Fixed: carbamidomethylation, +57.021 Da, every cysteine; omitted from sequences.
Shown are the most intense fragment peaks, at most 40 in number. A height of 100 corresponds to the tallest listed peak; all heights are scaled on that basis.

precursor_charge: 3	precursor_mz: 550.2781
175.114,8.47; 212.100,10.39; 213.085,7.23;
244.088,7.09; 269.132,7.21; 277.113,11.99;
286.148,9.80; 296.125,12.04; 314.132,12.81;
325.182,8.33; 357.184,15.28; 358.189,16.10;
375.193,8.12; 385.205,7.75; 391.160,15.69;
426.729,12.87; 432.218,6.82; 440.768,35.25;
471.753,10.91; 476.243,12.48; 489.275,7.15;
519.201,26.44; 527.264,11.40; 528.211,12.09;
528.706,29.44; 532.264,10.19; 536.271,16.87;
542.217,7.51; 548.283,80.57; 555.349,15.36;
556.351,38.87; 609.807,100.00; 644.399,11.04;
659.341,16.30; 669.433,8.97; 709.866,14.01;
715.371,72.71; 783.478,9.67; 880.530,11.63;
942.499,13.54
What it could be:
1. ETTVFENLPEKADR (confident)
Modified residues: none | Calculated mass: 1647.8104 Da | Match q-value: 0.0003 | Precursor neutral mass: 1647.812 Da | Residues whose order the peaks leave open: E1-T2, N7-L8, P9-E10, K11-R14
Peak annotations: 213.09 b2-H2O; 314.13 b3-H2O; 358.19 y6²⁺; 391.16 int FEN; 471.75 y8²⁺; 489.28 y4; 527.26 y9-H2O²⁺; 536.27 y9²⁺; 609.81 y10²⁺; 659.34 y11²⁺; 709.87 y12²⁺; 715.37 y6; 942.50 y8

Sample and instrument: The proteins underwent trypsin digestion. Measurements were performed with impact II as the instrument.